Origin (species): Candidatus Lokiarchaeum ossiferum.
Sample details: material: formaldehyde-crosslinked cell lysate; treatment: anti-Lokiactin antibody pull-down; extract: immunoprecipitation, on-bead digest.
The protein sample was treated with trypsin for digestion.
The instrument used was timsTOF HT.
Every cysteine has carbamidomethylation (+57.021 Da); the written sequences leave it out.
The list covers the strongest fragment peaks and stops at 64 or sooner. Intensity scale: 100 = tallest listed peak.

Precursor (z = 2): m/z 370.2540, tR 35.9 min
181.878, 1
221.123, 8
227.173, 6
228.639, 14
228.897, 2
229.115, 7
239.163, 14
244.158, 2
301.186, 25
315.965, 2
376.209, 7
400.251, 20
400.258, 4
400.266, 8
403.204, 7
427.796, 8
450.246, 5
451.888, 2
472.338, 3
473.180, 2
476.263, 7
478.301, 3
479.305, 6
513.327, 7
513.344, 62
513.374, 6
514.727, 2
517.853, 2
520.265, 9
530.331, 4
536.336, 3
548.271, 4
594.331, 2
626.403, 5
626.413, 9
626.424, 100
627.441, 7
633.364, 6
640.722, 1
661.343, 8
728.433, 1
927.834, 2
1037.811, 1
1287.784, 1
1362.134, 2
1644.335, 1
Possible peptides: {"ILLVGPK": "probable, 95%"}
Modified residues: none | Chemical formula: C36H66N8O8 | Theoretical neutral mass: 738.5004 Da | Precursor mass error: -9.3 ppm | Share of listed intensity explained: 48% | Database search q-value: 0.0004 | Species: Candidatus Lokiarchaeum | Precursor neutral mass: 738.493 Da | Order taken from the database: G5-K7
Fragment ions:
181.878, 1 (?)
221.123, 8 (?)
227.173, 6 (b2)
228.639, 14 (?)
228.897, 2 (?)
229.115, 7 (?)
239.163, 14 (?)
244.158, 2 (?)
301.186, 25 (y3)
315.965, 2 (?)
376.209, 7 (?)
400.251, 20 (?)
400.258, 4 (y4)
400.266, 8 (?)
403.204, 7 (?)
427.796, 8 (?)
450.246, 5 (?)
451.888, 2 (?)
472.338, 3 (?)
473.180, 2 (?)
476.263, 7 (?)
478.301, 3 (?)
479.305, 6 (?)
513.327, 7 (?)
513.344, 62 (y5)
513.374, 6 (?)
514.727, 2 (?)
517.853, 2 (?)
520.265, 9 (?)
530.331, 4 (?)
536.336, 3 (?)
548.271, 4 (?)
594.331, 2 (?)
626.403, 5 (?)
626.413, 9 (?)
626.424, 100 (y6)
627.441, 7 (?)
633.364, 6 (?)
640.722, 1 (?)
661.343, 8 (?)
728.433, 1 (?)
927.834, 2 (?)
1037.811, 1 (?)
1287.784, 1 (?)
1362.134, 2 (?)
1644.335, 1 (?)